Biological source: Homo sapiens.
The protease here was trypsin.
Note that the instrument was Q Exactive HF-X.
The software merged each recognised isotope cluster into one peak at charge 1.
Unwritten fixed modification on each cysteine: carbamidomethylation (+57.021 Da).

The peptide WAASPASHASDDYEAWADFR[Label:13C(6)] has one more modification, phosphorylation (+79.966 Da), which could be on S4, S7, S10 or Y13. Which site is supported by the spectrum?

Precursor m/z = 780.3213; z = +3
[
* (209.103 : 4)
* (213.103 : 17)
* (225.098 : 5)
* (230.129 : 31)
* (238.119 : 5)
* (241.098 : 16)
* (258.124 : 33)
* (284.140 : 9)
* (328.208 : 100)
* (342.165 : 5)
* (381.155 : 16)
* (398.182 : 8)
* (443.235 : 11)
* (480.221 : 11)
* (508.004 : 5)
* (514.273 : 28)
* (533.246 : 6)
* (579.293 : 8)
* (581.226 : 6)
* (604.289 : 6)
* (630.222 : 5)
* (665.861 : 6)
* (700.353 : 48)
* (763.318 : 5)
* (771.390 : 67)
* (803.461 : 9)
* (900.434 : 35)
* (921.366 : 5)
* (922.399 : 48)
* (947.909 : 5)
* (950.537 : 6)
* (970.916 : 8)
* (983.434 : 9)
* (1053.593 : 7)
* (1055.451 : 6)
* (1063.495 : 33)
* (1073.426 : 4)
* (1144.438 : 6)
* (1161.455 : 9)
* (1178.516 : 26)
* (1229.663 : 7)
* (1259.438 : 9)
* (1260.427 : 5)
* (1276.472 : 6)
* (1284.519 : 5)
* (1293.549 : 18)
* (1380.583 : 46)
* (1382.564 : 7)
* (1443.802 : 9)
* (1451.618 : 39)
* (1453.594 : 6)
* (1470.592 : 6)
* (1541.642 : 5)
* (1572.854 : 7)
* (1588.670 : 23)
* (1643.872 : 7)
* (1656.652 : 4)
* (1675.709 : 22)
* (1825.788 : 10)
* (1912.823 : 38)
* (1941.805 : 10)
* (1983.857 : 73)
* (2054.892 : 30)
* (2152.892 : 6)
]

The modification is located at S4, i.e. WAAS[Phospho]PASHASDDYEAWADFR[Label:13C(6)]. y16++ at 922.399 and y14+ at 1675.709: consistent with S4, not with S7. The observation of y16++ at 922.399, y11+ at 1380.583 and y12+ at 1451.618 is consistent with S4 and inconsistent with S10. Compatible with y16++ at 922.399, y11+ at 1380.583 and y12+ at 1451.618: S4. Not compatible: Y13.

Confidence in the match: very strong, 99%
Marked peaks: y2+ = 328.208, y18-H3PO4+ = 1983.857, y6+ = 771.390, y5+ = 700.353, y16++ = 922.399, y11+ = 1380.583, y12+ = 1451.618, y17-H3PO4+ = 1912.823, y7+ = 900.434, b2+ = 258.124, y8+ = 1063.495, a2+ = 230.129, y19-H3PO4+ = 2054.892, y4+ = 514.273, y9+ = 1178.516, y13+ = 1588.670, y14+ = 1675.709, y10+ = 1293.549, y3+ = 443.235, y16-H2O+ = 1825.788, b4-H3PO4+ = 398.182, b12+ = 1276.472, y19+ = 2152.892, b11++ = 581.226, b14-H3PO4+ = 1470.592, y5-NH3++ = 342.165, b15-H3PO4+ = 1541.642, int. SH = 225.098, int. HA = 209.103